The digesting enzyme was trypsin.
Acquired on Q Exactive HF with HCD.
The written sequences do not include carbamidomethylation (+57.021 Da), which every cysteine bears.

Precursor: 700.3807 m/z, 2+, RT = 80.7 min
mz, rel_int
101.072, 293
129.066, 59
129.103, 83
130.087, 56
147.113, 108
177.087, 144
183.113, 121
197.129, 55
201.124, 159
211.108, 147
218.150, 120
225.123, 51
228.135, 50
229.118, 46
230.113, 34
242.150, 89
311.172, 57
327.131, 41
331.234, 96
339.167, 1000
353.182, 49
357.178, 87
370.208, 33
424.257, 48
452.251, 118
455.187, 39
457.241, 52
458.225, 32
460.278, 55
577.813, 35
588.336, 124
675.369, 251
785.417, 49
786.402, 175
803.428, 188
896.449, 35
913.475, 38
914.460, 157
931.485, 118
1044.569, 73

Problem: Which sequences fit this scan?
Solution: {"QVQLQQSGAELAK": "99%"}

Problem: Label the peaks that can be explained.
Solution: b3-NH3 = 339.167, a1 = 101.072, y7 = 675.369, y8 = 803.428, y8-NH3 = 786.402, y2-NH3 = 201.124, y9-NH3 = 914.460, b2-NH3 = 211.108, y6 = 588.336, y2 = 218.150, y9 = 931.485, b4-NH3 = 452.251, y1 = 147.113, y3 = 331.234, int. QL = 242.150, y1-H2O = 129.103, y10 = 1044.569, int. GA = 129.066, y1-NH3 = 130.087, y4 = 460.278, y9-H2O++ = 457.241, b2 = 228.135, y8-H2O = 785.417, y9-H2O = 913.475, y11-H2O++ = 577.813, int. QLQ = 370.208

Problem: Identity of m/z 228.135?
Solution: m/z 228.135 = b2; the first 2 residues (QV), charge 1+.

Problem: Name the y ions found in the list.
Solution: y1, y2, y3, y4, y6, y7, y8, y9 and y10.